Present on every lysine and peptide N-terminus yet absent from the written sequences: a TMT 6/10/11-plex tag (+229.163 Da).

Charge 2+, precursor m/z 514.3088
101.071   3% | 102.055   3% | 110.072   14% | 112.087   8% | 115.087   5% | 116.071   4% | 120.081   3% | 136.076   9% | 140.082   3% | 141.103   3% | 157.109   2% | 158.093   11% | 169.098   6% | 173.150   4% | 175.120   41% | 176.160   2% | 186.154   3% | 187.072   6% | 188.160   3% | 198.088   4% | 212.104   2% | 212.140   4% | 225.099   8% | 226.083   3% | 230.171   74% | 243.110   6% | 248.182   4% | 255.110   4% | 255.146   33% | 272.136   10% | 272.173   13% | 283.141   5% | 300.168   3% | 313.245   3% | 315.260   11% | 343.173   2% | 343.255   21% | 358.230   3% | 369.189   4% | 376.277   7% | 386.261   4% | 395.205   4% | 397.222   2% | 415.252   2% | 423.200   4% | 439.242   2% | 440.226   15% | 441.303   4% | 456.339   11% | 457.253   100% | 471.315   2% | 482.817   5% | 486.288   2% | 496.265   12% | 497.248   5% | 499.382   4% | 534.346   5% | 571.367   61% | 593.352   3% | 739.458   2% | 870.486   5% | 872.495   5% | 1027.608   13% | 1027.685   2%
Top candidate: LLDPANR
Chance of being right: 85%
Also possible: something else 15%
Theoretical neutral mass: 1026.6025 Da; Source protein: Bromodomain-containing protein 1 (BRD1, O95696); Observed mass: 1026.603 Da
Peak labels:
  175.120 y1
  457.253 y4
  343.255 b1
  456.339 b2
  571.367 b3
  739.458 b5
  157.109 y1-H2O
  158.093 y1-NH3
  272.136 y2-NH3
  343.173 y3-NH3
  439.242 y4-H2O
  440.226 y4-NH3
  315.260 a1
  1027.608 prec
  141.103 internal-PA-CO
  169.098 internal-PA
  283.141 internal-PAN
  112.087 Imm-R-NH3
  230.171 whole tag

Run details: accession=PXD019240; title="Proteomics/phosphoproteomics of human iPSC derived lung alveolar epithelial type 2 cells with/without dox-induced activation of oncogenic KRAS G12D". The sample was prepared from Homo sapiens. The proteins had been digested by trypsin. MS/MS acquired on Q Exactive HF-X. Processing: isotope clusters collapsed and converted to charge 1; other peaks left as measured.